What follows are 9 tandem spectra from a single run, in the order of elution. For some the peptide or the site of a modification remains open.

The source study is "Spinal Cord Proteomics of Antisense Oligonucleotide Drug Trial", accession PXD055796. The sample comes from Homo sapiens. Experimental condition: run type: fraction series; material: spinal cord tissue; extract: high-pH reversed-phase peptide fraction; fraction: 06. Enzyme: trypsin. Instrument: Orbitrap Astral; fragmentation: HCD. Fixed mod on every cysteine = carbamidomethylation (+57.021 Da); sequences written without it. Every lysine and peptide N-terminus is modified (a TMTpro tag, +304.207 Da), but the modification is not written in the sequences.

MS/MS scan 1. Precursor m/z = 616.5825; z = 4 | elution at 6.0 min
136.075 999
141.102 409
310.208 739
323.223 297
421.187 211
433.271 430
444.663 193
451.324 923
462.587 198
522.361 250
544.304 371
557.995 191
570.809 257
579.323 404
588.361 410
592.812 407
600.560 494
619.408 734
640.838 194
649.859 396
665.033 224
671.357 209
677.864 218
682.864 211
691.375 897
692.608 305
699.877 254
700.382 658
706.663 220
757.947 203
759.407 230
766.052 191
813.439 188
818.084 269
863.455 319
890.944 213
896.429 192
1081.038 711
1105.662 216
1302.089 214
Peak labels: no assignments
Call: no reliable match

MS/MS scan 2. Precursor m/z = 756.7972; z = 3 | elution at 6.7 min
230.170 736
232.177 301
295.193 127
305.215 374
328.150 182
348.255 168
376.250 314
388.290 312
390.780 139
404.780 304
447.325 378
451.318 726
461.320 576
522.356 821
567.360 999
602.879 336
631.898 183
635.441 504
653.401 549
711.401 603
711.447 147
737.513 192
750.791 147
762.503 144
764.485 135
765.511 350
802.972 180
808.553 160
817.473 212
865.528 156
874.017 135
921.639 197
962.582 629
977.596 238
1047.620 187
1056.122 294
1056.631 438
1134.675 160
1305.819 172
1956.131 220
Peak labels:
y1 +K	451.318
y2 +A	522.356
y3 +L	635.441
y4 +E	764.485
y5 +T	865.528
y6 +P	962.582
y8 +AT	1134.675
b1 +A	376.250
b2 +K	808.553
b2++	404.780
b3 +L	921.639
b3++	461.320
b5++ +PD	567.360
b6++ +A	602.879
b7++ +T	653.401
a1	348.255
prec-NH3+++	750.791
PTE internal	328.150
tag ion	305.215
Call: AKLPDATPTELAK via the M+1 peak, 99%
Monoisotopic mass: 2266.3718 Da; Matched intensity: 57%

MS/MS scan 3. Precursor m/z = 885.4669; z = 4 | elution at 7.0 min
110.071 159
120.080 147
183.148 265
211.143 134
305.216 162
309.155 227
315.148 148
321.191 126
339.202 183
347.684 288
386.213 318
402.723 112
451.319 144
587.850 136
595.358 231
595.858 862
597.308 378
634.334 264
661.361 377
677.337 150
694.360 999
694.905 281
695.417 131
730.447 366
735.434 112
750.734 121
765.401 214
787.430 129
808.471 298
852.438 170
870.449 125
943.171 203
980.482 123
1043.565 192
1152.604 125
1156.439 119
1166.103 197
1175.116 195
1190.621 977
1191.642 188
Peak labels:
y3 +PNR	386.213
y5 +PN	597.308
y6 +P	694.360
y6++	347.684
y7 +A	765.401
y9 +QS	980.482
y11 +PL	1190.621
b4	661.361
b6++ +PK	595.858
b8++ +PT	694.905
b10++ +VQ	808.471
y6-NH3	677.337
b9-H2O++	735.434
b16-NH3++	1166.103
PL-CO internal	183.148
PL internal	211.143
PPN internal	309.155
PLQ internal	339.202
tag ion	305.216
Call: ANGNPKPTVQWM[Oxidation]VNGEPLQSAPPNPNR via the M+1 peak, 80%

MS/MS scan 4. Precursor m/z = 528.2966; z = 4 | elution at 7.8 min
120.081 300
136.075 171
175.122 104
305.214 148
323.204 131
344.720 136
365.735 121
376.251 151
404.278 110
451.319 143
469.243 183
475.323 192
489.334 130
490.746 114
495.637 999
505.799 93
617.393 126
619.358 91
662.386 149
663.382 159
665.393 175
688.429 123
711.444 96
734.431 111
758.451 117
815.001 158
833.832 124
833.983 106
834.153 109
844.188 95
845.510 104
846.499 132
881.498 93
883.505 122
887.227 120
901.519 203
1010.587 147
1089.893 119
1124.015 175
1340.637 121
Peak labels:
b1 +A	376.251
b2 +L	489.334
b3 +Q	617.393
b4 +A	688.429
y9-H2O	883.505
imm Y	136.075
tag ion	305.214
Call: ALQAAYGASAPSVTSAALR via the M+1 peak, 85%
Monoisotopic mass: 2108.1551 Da; Matched intensity: 15%

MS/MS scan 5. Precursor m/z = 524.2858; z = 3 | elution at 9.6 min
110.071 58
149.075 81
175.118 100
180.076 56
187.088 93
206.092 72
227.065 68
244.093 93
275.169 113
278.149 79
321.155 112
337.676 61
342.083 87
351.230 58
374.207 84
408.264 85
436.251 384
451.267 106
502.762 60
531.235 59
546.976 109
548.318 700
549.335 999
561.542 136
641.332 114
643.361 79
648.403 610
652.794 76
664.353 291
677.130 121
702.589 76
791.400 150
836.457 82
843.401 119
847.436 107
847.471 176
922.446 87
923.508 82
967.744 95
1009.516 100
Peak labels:
y1 +R	175.118
y3 +IY	451.267
y4 +P	548.318
y6 +QD	791.400
y7 +M	922.446
b1 +M	436.251
b2 +L	549.335
b3 +V	648.403
y2-NH3	321.155
QD internal	244.093
PIY internal	374.207
Call: MLVMQDPIYR via the M+1 peak, 99%
Monoisotopic mass: 1568.8379 Da; Matched intensity: 55%

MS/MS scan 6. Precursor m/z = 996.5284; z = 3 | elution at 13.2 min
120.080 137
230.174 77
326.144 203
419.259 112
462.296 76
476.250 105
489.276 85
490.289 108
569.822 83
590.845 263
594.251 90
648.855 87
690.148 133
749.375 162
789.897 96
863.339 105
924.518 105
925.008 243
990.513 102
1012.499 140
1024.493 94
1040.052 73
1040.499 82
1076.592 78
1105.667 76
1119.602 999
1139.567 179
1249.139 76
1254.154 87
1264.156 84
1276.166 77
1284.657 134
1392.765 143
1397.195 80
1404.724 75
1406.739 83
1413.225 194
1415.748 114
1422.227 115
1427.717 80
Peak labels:
y5	489.276
y11++	590.845
y21++	1119.602
y24++ +SGD	1249.139
y25++ +A	1284.657
b1 +N	419.259
b2 +A	490.289
b5 +SGD	749.375
b8 +SGF	1040.499
b9 +V	1139.567
b25++	1406.739
y9-NH3++	476.250
a2	462.296
a8	1012.499
prec-NH3+++	990.513
imm F	120.080
Call: NASGDSGFVPN[Deamidated]NILDIVRPPESGLGR via the M+1 peak, 35% / NASGDSGFVPNN[Deamidated]ILDIVRPPESGLGR via the M+1 peak, 30% / NASGDSGFVPNNILDIVRPPESGLGR via the M+2 peak, 25%

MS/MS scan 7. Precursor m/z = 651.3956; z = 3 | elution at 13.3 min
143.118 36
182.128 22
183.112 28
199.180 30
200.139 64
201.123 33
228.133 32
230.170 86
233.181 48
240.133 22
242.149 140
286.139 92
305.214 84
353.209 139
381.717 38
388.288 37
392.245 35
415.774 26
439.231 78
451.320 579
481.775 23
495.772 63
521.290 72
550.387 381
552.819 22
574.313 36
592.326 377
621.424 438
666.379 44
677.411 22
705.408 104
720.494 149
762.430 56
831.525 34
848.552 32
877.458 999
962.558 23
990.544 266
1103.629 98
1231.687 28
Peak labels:
y1 +K	451.320
y2 +V	550.387
y3 +A	621.424
y4 +V	720.494
y5 +Q	848.552
b1 +S	392.245
b2 +E	521.290
b3 +A	592.326
b4 +L	705.408
b5 +G	762.430
b6 +D	877.458
b7 +I	990.544
b8 +L	1103.629
b9 +Q	1231.687
y5-NH3	831.525
b3-H2O	574.313
a4	677.411
QV-CO internal	200.139
QV internal	228.133
LQ internal	242.149
LGD internal	286.139
tag ion	305.214
Call: SEALGDILQVAVK via the M+1 peak, 99%
Monoisotopic mass: 1950.1647 Da; Matched intensity: 84%

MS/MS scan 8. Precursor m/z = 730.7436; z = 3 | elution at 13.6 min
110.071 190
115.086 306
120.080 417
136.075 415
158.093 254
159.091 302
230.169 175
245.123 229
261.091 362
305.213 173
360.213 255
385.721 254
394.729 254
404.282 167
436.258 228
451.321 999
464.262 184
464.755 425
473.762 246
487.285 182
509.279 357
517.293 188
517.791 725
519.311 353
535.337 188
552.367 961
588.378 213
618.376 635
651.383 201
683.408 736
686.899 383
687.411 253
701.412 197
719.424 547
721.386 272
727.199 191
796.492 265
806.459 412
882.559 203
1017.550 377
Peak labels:
y1 +K	451.321
y2 +T	552.367
y3 +M	683.408
y4 +I	796.492
b1 +V	404.282
b2 +D	519.311
b3 +V	618.376
b4 +T	719.424
b5 +S	806.459
y2-NH3	535.337
b4-H2O	701.412
ME internal	261.091
tag ion	305.213
Call: VDVTSRAVMEIMTK via the M+2 peak, 85%
Monoisotopic mass: 2187.2252 Da; Matched intensity: 44%

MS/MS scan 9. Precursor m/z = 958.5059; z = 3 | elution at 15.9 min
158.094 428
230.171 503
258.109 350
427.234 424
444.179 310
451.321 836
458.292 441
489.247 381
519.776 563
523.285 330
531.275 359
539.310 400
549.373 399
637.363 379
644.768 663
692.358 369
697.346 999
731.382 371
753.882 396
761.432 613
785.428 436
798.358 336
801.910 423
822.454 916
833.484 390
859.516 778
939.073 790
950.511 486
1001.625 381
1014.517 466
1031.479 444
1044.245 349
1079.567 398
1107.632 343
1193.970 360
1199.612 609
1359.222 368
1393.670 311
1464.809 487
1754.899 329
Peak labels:
y1 +K	451.321
b5	822.454
b6 +Q	950.511
b7 +E	1079.567
b10 +QAD	1393.670
Call: ETSSLQEQADILYMLYTMK via the M+1 peak, 70%